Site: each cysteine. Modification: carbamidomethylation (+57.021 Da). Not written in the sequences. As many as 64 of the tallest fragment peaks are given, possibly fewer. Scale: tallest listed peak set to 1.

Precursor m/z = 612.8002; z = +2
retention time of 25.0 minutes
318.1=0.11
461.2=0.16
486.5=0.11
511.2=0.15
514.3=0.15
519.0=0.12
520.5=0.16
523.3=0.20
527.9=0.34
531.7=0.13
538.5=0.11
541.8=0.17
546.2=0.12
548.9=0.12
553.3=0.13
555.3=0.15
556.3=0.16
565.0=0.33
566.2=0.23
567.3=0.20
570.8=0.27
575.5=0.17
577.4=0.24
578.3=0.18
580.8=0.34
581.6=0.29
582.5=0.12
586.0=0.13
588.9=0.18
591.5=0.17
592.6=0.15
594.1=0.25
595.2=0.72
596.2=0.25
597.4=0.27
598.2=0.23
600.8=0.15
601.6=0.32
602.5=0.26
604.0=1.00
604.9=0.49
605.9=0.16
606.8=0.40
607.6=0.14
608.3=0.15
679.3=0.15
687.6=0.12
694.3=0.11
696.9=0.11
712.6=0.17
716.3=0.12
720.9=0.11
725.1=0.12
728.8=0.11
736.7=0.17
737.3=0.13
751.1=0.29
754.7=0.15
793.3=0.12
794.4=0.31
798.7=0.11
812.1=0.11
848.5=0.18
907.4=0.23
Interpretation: LGM[+15.9949]LDAFEQGK
Certainty: firm, 99%
Formula: C53H85N13O18S; Explained intensity: 19%; Protein match: Serpin B8 (SERPINB9, A0A9L0RGU0); Location: 293-303; Residues the ladder does not order: L1-G2, E8-K11
Peak identities: y4 = 461.2 | y5 +F = 608.3 | y6 +A = 679.3 | y7 +D = 794.4 | y8 +L = 907.4 | y9²⁺ +M[+15.9949] = 527.9 | b3 +LGM[+15.9949] = 318.1 | b5 +LD = 546.2 | p-H2O²⁺ = 604.0

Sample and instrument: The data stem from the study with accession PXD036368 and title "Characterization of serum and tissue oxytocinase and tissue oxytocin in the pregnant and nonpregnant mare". The sample under study is from Equus caballus. The digest was prepared with trypsin. The mass spectrometer was Orbitrap Fusion. Fragment masses are of low resolution, good to about 0.5 m/z.